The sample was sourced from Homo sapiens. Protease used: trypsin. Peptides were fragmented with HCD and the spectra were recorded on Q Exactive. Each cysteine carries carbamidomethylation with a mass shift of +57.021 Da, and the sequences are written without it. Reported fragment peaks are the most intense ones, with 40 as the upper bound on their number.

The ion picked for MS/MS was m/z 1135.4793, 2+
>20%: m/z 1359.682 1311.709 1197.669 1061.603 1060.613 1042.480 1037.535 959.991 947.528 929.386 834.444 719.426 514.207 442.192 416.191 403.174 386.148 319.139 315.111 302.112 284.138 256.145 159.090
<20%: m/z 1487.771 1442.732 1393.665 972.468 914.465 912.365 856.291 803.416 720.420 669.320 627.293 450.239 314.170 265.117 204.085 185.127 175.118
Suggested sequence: DLCGCYSVSSVLPGCAQPWN (confidence 85%)
Elemental formula: C96H144N26O32S3
Calculated mass: 2268.9602 Da
Precursor error: -7.1 ppm
Cleavages seen: 5 of 19
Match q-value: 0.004
Observed mass: 2268.944 Da
Termini: one end was not made by the enzyme
Residues the ladder does not order: D1-S7, V8-V11, P13-Q17, W19-N20
Explained peaks:
* 319.139 = y2
* 416.191 = y3
* 929.386 = y8
* 1042.480 = y9
* 856.291 = b7
* 302.112 = y2-NH3
* 912.365 = y8-NH3
* 315.111 = int(PGC)
* 386.148 = int(PGCA)
* 514.207 = int(PGCAQ)
* 159.090 = immonium W